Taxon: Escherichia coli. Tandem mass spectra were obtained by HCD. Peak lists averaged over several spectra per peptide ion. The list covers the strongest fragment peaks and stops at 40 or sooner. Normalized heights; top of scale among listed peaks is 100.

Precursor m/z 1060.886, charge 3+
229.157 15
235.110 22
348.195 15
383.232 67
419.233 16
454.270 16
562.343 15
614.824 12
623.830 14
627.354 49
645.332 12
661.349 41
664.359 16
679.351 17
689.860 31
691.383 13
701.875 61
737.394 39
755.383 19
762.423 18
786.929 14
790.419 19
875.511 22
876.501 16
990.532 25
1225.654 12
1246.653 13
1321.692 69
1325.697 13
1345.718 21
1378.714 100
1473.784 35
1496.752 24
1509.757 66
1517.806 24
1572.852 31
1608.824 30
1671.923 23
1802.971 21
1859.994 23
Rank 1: YAIALNLERDSVGAVVMGPYADLAEGMKVK
Match confidence: very strong
Elemental formula: C141H230N36O43S2
Share of listed intensity explained: 77%
Bond coverage: 16 of 29
Species: Escherichia coli
Order not shown by the fragments: Y1-A2, L5-S11, P19-A21, G26-K30
Assigned peaks:
1378.714  y13
1321.692  y12
1509.757  y14
701.875  b13²⁺
661.349  y12²⁺
737.394  b14²⁺
1473.784  b14
689.860  y13²⁺
1572.852  b15
1608.824  y15
990.532  y9
1671.923  b16
1859.994  b18
235.110  b2
875.511  y8
1345.718  b12
1802.971  b17
755.383  y14²⁺
762.423  y7
876.501  y8 13C
664.359  b12-H2O²⁺
419.233  b4
562.343  y5
229.157  y2-NH3
348.195  b3
786.929  b15²⁺
623.830  b11²⁺
691.383  y6
1246.653  b11
614.824  b11-H2O²⁺